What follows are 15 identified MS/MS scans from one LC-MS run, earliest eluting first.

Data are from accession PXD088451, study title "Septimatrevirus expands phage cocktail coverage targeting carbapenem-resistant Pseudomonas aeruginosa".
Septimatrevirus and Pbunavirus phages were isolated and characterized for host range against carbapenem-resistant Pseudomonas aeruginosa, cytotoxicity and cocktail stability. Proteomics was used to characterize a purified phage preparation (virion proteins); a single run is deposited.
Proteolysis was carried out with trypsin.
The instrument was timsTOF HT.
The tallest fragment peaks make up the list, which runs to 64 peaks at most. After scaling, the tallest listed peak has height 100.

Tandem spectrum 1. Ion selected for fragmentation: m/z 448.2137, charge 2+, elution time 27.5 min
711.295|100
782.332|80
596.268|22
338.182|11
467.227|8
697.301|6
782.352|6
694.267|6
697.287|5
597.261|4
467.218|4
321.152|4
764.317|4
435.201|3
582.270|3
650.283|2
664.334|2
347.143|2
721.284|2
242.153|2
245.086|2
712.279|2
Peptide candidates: {"LADEEYR": 0.99}
Modifications: none | Intensity explained: 83% | Bond coverage: 5 of 6 | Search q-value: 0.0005
Peak identities:
m/z 338.182: y2
m/z 467.227: y3
m/z 596.268: y4
m/z 711.295: y5
m/z 782.332: y6
m/z 694.267: y5-NH3
m/z 347.143: y5-H2O^2
m/z 764.317: y6-H2O

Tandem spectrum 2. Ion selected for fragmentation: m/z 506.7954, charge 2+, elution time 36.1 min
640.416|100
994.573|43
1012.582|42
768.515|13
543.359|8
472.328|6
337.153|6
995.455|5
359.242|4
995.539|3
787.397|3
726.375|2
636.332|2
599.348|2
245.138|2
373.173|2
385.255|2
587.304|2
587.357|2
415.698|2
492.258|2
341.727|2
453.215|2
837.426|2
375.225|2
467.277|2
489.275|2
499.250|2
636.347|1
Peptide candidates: {"EDKPAILAR": 0.99}
Modifications: none | Intensity explained: 67% | Bond coverage: 5 of 8 | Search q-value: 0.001
Peak identities:
m/z 359.242: y3
m/z 472.328: y4
m/z 543.359: y5
m/z 640.416: y6
m/z 768.515: y7
m/z 373.173: b3
m/z 636.332: b6-H2O
m/z 1012.582: parent

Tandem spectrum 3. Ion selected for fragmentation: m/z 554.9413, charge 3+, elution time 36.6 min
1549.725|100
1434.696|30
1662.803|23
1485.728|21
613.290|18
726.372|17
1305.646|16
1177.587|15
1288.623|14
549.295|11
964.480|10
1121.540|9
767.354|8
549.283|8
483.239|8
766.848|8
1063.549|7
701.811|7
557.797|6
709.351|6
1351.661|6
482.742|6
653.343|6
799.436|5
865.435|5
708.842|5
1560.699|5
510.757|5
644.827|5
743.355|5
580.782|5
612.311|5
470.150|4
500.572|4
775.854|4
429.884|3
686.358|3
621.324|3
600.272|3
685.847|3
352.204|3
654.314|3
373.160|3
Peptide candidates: {"IDEQNVTHLPM[Oxidation]HGR": 0.99}
Modifications: oxidation on M11 | Intensity explained: 73% | Bond coverage: 8 of 13 | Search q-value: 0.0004
Peak identities:
m/z 613.290: y5
m/z 726.372: y6
m/z 964.480: y8
m/z 482.742: y8^2
m/z 1063.549: y9
m/z 1177.587: y10
m/z 1305.646: y11
m/z 1434.696: y12
m/z 1549.725: y13
m/z 600.272: b5
m/z 709.351: y6-NH3
m/z 799.436: y7-CH4SO
m/z 580.782: y10-NH3^2
m/z 1288.623: y11-NH3
m/z 644.827: y11-NH3^2
m/z 708.842: y12-H2O^2
m/z 1485.728: y13-CH4SO
m/z 766.848: y13-NH3^2
m/z 1662.803: parent
m/z 767.354: y13-NH3^2+i

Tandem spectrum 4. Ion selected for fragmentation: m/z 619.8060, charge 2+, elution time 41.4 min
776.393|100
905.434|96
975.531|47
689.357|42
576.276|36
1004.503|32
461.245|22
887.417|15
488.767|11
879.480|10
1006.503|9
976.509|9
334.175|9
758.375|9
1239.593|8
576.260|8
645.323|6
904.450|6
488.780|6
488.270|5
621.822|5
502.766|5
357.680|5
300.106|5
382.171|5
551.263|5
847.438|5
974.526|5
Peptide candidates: {"AYVESLDASQR": 0.99}
Modifications: none | Intensity explained: 70% | Bond coverage: 6 of 10 | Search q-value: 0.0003
Peak identities:
m/z 461.245: y4
m/z 576.276: y5
m/z 689.357: y6
m/z 776.393: y7
m/z 905.434: y8
m/z 1004.503: y9
m/z 334.175: b3
m/z 758.375: y7-H2O
m/z 887.417: y8-H2O
m/z 645.323: b6-H2O

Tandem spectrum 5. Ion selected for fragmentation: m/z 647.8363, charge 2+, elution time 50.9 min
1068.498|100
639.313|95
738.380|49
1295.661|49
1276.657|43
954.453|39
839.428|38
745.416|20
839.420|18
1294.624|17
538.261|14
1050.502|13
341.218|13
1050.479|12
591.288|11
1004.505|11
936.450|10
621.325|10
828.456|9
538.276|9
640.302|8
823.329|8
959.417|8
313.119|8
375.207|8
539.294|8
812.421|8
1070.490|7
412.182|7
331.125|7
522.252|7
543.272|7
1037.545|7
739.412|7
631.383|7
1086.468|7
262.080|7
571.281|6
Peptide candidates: {"LLNDTVTAYER": 0.99}
Modifications: none | Intensity explained: 57% | Bond coverage: 8 of 10 | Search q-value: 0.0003
Peak identities:
m/z 538.261: y4
m/z 639.313: y5
m/z 738.380: y6
m/z 839.428: y7
m/z 954.453: y8
m/z 1068.498: y9
m/z 591.288: y10^2
m/z 341.218: b3
m/z 828.456: b8
m/z 936.450: y8-H2O
m/z 1050.479: y9-H2O
m/z 739.412: b7-H2O
m/z 331.125: internal NDT

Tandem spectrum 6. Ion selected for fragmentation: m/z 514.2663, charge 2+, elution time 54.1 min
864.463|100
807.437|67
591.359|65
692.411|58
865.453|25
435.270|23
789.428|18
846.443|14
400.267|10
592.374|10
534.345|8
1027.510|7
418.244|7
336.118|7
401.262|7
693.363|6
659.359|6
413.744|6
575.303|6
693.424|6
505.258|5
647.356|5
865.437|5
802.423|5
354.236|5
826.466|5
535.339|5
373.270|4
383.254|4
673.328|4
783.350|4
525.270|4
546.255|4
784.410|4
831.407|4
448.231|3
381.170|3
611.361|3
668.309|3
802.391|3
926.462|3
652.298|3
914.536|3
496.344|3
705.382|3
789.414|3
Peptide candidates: {"YGDTGVFLR": 0.99}
Modifications: none | Intensity explained: 67% | Bond coverage: 6 of 8 | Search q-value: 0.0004
Peak identities:
m/z 435.270: y3
m/z 534.345: y4
m/z 591.359: y5
m/z 692.411: y6
m/z 807.437: y7
m/z 864.463: y8
m/z 336.118: b3
m/z 418.244: y3-NH3
m/z 789.428: y7-H2O
m/z 846.443: y8-H2O
m/z 505.258: parent-H2O^2

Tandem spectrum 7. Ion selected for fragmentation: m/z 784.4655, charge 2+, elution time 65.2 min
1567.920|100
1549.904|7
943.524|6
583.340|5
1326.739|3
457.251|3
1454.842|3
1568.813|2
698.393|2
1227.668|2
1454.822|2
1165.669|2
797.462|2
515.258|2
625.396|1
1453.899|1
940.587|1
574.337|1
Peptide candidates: {"IKVNGITTLIENPR": 0.90}
Modifications: none | Intensity explained: 86% | Bond coverage: 6 of 13 | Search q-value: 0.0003
Peak identities:
m/z 515.258: y4
m/z 943.524: y8
m/z 1227.668: y11
m/z 1326.739: y12
m/z 1454.842: y13
m/z 625.396: b6
m/z 940.587: b9
m/z 1165.669: b11-NH3
m/z 583.340: b11-NH3^2
m/z 1567.920: parent

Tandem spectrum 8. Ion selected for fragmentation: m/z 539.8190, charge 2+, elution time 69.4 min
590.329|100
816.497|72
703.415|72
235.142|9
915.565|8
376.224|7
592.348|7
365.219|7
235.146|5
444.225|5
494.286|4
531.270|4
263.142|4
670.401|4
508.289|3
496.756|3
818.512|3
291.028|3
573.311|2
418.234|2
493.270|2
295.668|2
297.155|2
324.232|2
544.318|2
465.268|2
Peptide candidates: {"YVILPQAFK": 0.99}
Modifications: none | Intensity explained: 84% | Bond coverage: 5 of 8 | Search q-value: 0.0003
Peak identities:
m/z 365.219: y3
m/z 590.329: y5
m/z 295.668: y5^2
m/z 703.415: y6
m/z 816.497: y7
m/z 915.565: y8
m/z 263.142: b2
m/z 376.224: b3
m/z 235.146: a2
m/z 297.155: internal PQA
m/z 444.225: internal PQAF

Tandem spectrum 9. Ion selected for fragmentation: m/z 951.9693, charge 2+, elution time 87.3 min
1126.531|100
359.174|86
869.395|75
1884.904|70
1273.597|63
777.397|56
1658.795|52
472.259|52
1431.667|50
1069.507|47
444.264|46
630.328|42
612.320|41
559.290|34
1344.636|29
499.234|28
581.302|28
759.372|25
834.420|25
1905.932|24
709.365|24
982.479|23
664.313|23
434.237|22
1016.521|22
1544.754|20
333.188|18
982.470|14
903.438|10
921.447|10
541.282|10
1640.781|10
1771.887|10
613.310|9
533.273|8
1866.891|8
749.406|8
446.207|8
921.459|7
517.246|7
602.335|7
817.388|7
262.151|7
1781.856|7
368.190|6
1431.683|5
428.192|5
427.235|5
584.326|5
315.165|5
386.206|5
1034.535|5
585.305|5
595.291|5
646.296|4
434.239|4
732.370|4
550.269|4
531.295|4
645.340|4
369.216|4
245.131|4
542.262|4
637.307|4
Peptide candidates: {"MINISAFGSIC[Carbamidomethyl]QFTASR": 0.99}
Modifications: carbamidomethylation on C11 | Intensity explained: 80% | Bond coverage: 15 of 16 | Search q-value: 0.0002
Peak identities:
m/z 262.151: y2
m/z 333.188: y3
m/z 434.237: y4
m/z 581.302: y5
m/z 709.365: y6
m/z 869.395: y7
m/z 982.479: y8
m/z 1069.507: y9
m/z 1126.531: y10
m/z 1273.597: y11
m/z 637.307: y11^2
m/z 1344.636: y12
m/z 1431.667: y13
m/z 1544.754: y14
m/z 1658.795: y15
m/z 1771.887: y16
m/z 245.131: b2
m/z 359.174: b3
m/z 472.259: b4
m/z 559.290: b5
m/z 630.328: b6
m/z 777.397: b7
m/z 834.420: b8
m/z 921.447: b9
m/z 1034.535: b10
m/z 664.313: y12-NH3^2
m/z 1640.781: y15-H2O
m/z 541.282: b5-H2O
m/z 542.262: b5-NH3
m/z 612.320: b6-H2O
m/z 817.388: b8-NH3
m/z 903.438: b9-H2O
m/z 1016.521: b10-H2O
m/z 444.264: a4
m/z 531.295: a5
m/z 602.335: a6
m/z 749.406: a7
m/z 315.165: internal NIS
m/z 386.206: internal NISA

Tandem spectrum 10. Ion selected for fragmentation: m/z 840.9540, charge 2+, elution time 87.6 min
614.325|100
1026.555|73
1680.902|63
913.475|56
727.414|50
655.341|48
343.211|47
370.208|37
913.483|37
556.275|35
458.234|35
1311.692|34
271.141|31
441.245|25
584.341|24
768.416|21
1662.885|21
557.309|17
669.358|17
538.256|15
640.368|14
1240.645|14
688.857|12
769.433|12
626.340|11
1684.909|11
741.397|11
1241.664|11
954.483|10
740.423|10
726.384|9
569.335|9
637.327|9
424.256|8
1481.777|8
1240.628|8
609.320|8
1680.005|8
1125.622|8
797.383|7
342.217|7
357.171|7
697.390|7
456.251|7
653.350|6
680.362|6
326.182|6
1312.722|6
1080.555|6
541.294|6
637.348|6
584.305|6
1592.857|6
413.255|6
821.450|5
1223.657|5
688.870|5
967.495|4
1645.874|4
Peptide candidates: {"AQAVADVLADLGVDPAR": 0.99}
Modifications: none | Intensity explained: 65% | Bond coverage: 12 of 16 | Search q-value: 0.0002
Peak identities:
m/z 343.211: y3
m/z 458.234: y4
m/z 557.309: y5
m/z 614.325: y6
m/z 727.414: y7
m/z 913.475: y9
m/z 1026.555: y10
m/z 1125.622: y11
m/z 1240.645: y12
m/z 1311.692: y13
m/z 1481.777: y15
m/z 741.397: y15^2
m/z 271.141: b3
m/z 370.208: b4
m/z 441.245: b5
m/z 556.275: b6
m/z 655.341: b7
m/z 768.416: b8
m/z 954.483: b10
m/z 1223.657: b13
m/z 326.182: y3-NH3
m/z 1592.857: y16-NH3
m/z 538.256: b6-H2O
m/z 637.327: b7-H2O
m/z 821.450: b9-H2O

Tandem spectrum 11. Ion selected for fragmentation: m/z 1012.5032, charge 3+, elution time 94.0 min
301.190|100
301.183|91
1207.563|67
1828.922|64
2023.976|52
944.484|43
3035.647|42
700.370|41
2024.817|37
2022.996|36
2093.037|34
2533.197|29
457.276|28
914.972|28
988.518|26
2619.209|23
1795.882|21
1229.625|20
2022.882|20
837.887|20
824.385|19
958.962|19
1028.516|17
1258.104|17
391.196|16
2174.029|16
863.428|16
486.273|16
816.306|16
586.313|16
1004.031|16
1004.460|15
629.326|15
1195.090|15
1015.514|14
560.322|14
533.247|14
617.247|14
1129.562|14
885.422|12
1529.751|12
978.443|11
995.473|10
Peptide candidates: {"LTFAAGSSQDAGTPGLSMLTNAMLNEGVPGK": 0.90}
Modifications: none | Intensity explained: 44% | Bond coverage: 10 of 30 | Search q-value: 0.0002
Peak identities:
m/z 301.190: y3
m/z 457.276: y5
m/z 586.313: y6
m/z 700.370: y7
m/z 944.484: y9
m/z 1015.514: y10
m/z 1129.562: y11
m/z 1828.922: y18
m/z 914.972: y18^2
m/z 863.428: b9
m/z 978.443: b10
m/z 1207.563: b13
m/z 1258.104: y26-NH3^2
m/z 486.273: b5-H2O
m/z 2619.209: b27-NH3
m/z 391.196: internal TFAA

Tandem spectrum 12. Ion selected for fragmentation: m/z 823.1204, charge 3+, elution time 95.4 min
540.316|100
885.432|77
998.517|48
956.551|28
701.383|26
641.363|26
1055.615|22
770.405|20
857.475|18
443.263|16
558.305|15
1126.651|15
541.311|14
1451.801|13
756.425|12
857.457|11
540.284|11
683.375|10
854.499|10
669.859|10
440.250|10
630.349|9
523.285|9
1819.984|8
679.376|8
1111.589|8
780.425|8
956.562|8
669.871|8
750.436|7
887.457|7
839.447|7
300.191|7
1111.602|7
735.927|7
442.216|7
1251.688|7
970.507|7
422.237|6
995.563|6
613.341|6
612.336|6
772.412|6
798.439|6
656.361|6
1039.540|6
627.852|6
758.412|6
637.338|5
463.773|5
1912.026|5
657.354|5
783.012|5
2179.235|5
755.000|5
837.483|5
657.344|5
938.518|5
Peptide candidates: {"TVVSATAAGVVVAETLIDETPPAGAK": 0.99}
Modifications: none | Intensity explained: 64% | Bond coverage: 15 of 25 | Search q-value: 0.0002
Peak identities:
m/z 443.263: y5
m/z 540.316: y6
m/z 641.363: y7
m/z 770.405: y8
m/z 885.432: y9
m/z 998.517: y10
m/z 1111.602: y11
m/z 300.191: b3
m/z 630.349: b7
m/z 701.383: b8
m/z 758.412: b9
m/z 857.475: b10
m/z 956.551: b11
m/z 1055.615: b12
m/z 1126.651: b13
m/z 523.285: y6-NH3
m/z 1819.984: y19-H2O
m/z 440.250: b5-H2O
m/z 612.336: b7-H2O
m/z 683.375: b8-H2O
m/z 1451.801: b16-H2O

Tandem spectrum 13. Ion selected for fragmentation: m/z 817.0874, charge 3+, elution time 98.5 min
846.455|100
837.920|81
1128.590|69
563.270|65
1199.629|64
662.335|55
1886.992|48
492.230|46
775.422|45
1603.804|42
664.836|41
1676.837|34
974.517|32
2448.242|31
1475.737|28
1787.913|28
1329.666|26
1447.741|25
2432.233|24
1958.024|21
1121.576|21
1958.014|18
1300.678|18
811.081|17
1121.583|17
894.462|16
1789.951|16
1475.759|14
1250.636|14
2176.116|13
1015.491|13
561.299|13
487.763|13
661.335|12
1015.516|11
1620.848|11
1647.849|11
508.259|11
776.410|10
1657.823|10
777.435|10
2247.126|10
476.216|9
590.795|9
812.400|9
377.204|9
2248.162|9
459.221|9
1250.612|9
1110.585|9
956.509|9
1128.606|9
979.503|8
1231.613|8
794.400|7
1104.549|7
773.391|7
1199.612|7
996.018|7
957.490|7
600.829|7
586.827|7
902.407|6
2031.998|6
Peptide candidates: {"TTANAAKDELLAEFQALVADTEK": 0.99}
Modifications: none | Intensity explained: 75% | Bond coverage: 16 of 22 | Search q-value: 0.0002
Peak identities:
m/z 377.204: y3
m/z 492.230: y4
m/z 563.270: y5
m/z 662.335: y6
m/z 775.422: y7
m/z 846.455: y8
m/z 974.517: y9
m/z 487.763: y9^2
m/z 1121.583: y10
m/z 561.299: y10^2
m/z 1250.636: y11
m/z 661.335: y12^2
m/z 996.018: y18^2
m/z 2176.116: y20
m/z 2247.126: y21
m/z 459.221: b5
m/z 773.391: b8
m/z 902.407: b9
m/z 1015.516: b10
m/z 508.259: b10^2
m/z 1128.590: b11
m/z 1199.629: b12
m/z 664.836: b13^2
m/z 1475.737: b14
m/z 1603.804: b15
m/z 837.920: b16^2
m/z 1787.913: b17
m/z 894.462: b17^2
m/z 1886.992: b18
m/z 1958.024: b19
m/z 979.503: b19^2
m/z 956.509: y9-H2O
m/z 957.490: y9-NH3
m/z 1104.549: y10-NH3
m/z 1110.585: b11-H2O
m/z 1657.823: b16-NH3
m/z 1447.741: a14
m/z 811.081: parent-H2O^3
m/z 476.216: internal AEFQ

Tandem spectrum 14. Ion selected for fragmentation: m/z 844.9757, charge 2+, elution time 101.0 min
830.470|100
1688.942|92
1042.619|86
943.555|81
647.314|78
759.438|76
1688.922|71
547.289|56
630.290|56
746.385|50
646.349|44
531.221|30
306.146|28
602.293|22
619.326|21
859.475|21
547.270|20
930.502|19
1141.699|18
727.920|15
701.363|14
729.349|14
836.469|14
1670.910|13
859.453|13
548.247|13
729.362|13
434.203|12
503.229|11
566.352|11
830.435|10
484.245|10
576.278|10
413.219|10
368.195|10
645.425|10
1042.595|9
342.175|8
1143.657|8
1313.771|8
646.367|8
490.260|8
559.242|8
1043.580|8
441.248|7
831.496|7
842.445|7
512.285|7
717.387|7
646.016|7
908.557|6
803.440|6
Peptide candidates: {"AYAAGNVVIALVGDLSR": 0.99}
Modifications: none | Intensity explained: 72% | Bond coverage: 11 of 16 | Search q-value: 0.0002
Peak identities:
m/z 490.260: y4
m/z 547.289: y5
m/z 646.349: y6
m/z 759.438: y7
m/z 830.470: y8
m/z 943.555: y9
m/z 1042.619: y10
m/z 1141.699: y11
m/z 727.920: y15^2
m/z 306.146: b3
m/z 434.203: b5
m/z 548.247: b6
m/z 647.314: b7
m/z 746.385: b8
m/z 859.475: b9
m/z 930.502: b10
m/z 1043.580: b11
m/z 531.221: b6-NH3
m/z 630.290: b7-NH3
m/z 729.362: b8-NH3
m/z 842.445: b9-NH3
m/z 836.469: parent-NH3^2
m/z 1688.942: parent
m/z 342.175: internal AGNV

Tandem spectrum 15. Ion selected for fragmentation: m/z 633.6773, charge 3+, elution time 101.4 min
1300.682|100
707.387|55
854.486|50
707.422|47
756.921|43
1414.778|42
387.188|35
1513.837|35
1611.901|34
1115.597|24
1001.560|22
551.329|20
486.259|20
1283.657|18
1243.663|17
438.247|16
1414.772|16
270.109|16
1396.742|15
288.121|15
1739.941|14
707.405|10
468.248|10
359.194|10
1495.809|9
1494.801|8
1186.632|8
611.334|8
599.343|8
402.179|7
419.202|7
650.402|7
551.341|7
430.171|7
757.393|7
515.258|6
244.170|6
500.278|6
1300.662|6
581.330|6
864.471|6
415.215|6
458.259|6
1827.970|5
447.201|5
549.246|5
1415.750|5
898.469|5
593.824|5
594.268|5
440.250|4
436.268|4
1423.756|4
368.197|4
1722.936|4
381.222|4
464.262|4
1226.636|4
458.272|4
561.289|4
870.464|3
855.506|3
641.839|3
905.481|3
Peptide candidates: {"ASEVVIGGANFFGVLGHPK": 0.99}
Modifications: none | Intensity explained: 71% | Bond coverage: 15 of 18 | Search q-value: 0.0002
Peak identities:
m/z 381.222: y3
m/z 438.247: y4
m/z 551.329: y5
m/z 650.402: y6
m/z 707.422: y7
m/z 854.486: y8
m/z 1001.560: y9
m/z 1115.597: y10
m/z 1186.632: y11
m/z 593.824: y11^2
m/z 1243.663: y12
m/z 1300.682: y13
m/z 707.387: y14^2
m/z 756.921: y15^2
m/z 1611.901: y16
m/z 1827.970: y18
m/z 288.121: b3
m/z 387.188: b4
m/z 486.259: b5
m/z 599.343: b6
m/z 898.469: b10
m/z 1226.636: y12-NH3
m/z 1283.657: y13-NH3
m/z 1396.742: y14-NH3
m/z 1495.809: y15-NH3
m/z 1722.936: y17-H2O
m/z 905.481: y18-H2O^2
m/z 270.109: b3-H2O
m/z 468.248: b5-H2O
m/z 581.330: b6-H2O
m/z 359.194: a4
m/z 458.259: a5
m/z 870.464: a10